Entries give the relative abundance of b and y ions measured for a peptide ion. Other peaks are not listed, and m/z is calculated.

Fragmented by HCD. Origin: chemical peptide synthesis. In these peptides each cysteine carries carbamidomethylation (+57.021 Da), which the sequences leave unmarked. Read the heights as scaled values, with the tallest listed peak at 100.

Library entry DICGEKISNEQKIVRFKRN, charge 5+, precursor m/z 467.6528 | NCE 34
133.061	100	y1
229.118	22	b2
289.162	2	y2
354.229	2	y8+++
360.717	3	y5++
389.149	2	b3
396.916	6	y9+++
410.251	19	y6++
439.930	3	y10+++
466.793	51	y7++
477.944	7	y11+++
506.955	38	y12+++
530.841	49	y8++
544.650	22	y13+++
564.325	5	y4
587.348	22	y14+++
594.870	33	y9++
630.362	4	y15+++
649.369	9	y16+++
659.391	18	y10++
702.713	7	y17+++
716.413	13	y11++
759.929	34	y12++
816.471	12	y13++
880.518	2	y14++

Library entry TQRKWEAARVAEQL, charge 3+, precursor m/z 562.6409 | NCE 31
132.102	27	y1
230.114	2	b2
257.658	1	b4++
260.160	4	y2
350.698	9	b5++
386.215	3	b3
389.203	1	y3
415.219	12	b6++
450.738	5	b7++
486.257	1	b8++
514.310	8	b4
564.307	7	b9++
613.841	4	b10++
649.360	17	b11++
700.389	10	b5
713.881	100	b12++
715.410	2	y6
728.905	3	y12++
777.910	75	b13++
786.447	3	y7
792.934	1	y13++
829.432	2	b6
857.484	6	y8
986.527	2	y9
1172.606	1	y10

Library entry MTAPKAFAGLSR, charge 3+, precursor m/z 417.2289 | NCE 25
175.119	2	y1
188.121	1	y3++
216.632	1	y4++
233.095	14	b2
252.150	1	y5++
262.151	6	y2
265.144	1	b5++
300.662	1	b6++
304.133	1	b3
325.685	1	y6++
361.203	1	y7++
374.197	1	b7++
375.235	3	y3
401.185	1	b4
409.715	1	b8++
425.251	16	y8++
432.257	24	y4
438.226	1	b9++
473.777	100	y9++
503.294	18	y5
509.296	70	y10++
529.280	1	b5
559.819	83	y11++
600.317	2	b6
650.362	15	y6
721.399	25	y7
747.386	2	b7
818.423	1	b8
849.494	6	y8
875.444	1	b9
946.547	4	y9

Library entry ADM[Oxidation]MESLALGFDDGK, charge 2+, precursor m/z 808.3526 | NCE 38
147.113	20	y1
187.071	14	b2
204.134	69	y2
319.161	57	y3
334.107	77	b3
434.188	50	y4
465.147	6	b4
581.257	28	y5
594.190	3	b5
638.278	100	y6
681.222	1	b6
751.362	48	y7
822.399	44	y8
935.483	13	y9
1022.515	20	y10
1151.558	11	y11
1282.598	2	y12

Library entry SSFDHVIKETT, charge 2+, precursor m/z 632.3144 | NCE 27
120.066	17	y1
175.071	11	b2
221.113	36	y2
350.156	7	y3
414.235	14	y7++
437.167	11	b4
471.748	15	y8++
478.251	33	y4
522.261	43	b9++
545.282	20	y9++
572.785	100	b10++
574.226	30	b5
588.798	7	y10++
591.335	28	y5
673.294	61	b6
690.403	16	y6
786.378	70	b7
827.462	15	y7
914.473	15	b8
942.489	12	y8
1043.516	29	b9
1089.557	8	y9
1144.563	8	b10

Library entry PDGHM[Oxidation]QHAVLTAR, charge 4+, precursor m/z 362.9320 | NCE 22
174.106	2	y3++
175.119	7	y1
204.087	7	b4++
213.087	5	b2
230.648	8	y4++
246.156	17	y2
273.778	10	b7+++
297.457	23	b8+++
330.480	16	b9+++
347.204	83	y3
368.175	3	b10+++
410.164	59	b7++
412.880	8	y11+++
445.682	100	b8++
451.223	30	y12+++
460.288	97	y4
495.217	46	b9++
521.777	6	y9++
551.759	5	b10++
559.356	13	y5

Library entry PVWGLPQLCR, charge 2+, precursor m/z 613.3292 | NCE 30
175.119	3	y1
197.128	37	b2
335.150	3	y2
337.176	4	y5++
383.208	8	b3
393.718	2	y6++
440.229	26	b4
448.234	2	y3
515.269	8	y8++
553.313	12	b5
564.803	1	y9++
576.292	2	y4
673.345	100	y5
778.425	1	b7
786.429	10	y6
843.451	45	y7
1029.530	87	y8
1128.598	8	y9

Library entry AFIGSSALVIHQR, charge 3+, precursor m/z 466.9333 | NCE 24
175.119	2	y1
219.113	40	b2
220.622	1	y3++
277.164	1	y4++
303.178	6	y2
326.698	1	y5++
332.197	4	b3
383.240	4	y6++
389.218	1	b4
418.759	3	y7++
440.236	15	y3
462.275	10	y8++
505.791	16	y9++
534.301	100	y10++
553.320	23	y4
590.844	86	y11++
634.320	1	b7
652.389	20	y5
664.378	3	y12++
747.404	1	b8
765.473	11	y6
836.510	4	y7
923.542	2	y8
1010.574	1	y9
1067.596	2	y10

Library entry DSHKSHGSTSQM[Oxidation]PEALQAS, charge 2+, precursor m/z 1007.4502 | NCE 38
106.050	46	y1
305.146	31	y3
340.125	89	b3
468.220	68	b4
469.210	22	b9++
512.726	16	b10++
555.252	41	b5
576.755	78	b11++
650.273	100	b12++
692.311	47	b6
715.362	27	y7
749.333	54	b7
763.320	48	b14++
798.839	27	b15++
836.365	19	b8
855.381	11	b16++
919.410	22	b17++
937.412	19	b9
1024.444	18	b10
1152.503	58	b11
1178.536	10	y11
1299.538	27	b12

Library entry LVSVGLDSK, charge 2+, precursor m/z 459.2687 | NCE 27
147.113	1	y1
213.160	25	b2
234.145	8	y2
300.192	4	b3
309.676	1	y6++
349.172	5	y3
353.193	1	y7++
399.260	1	b4
402.727	1	y8++
456.282	1	b5
462.256	2	y4
519.277	18	y5
618.346	7	y6
684.393	1	b7
705.378	100	y7
804.446	9	y8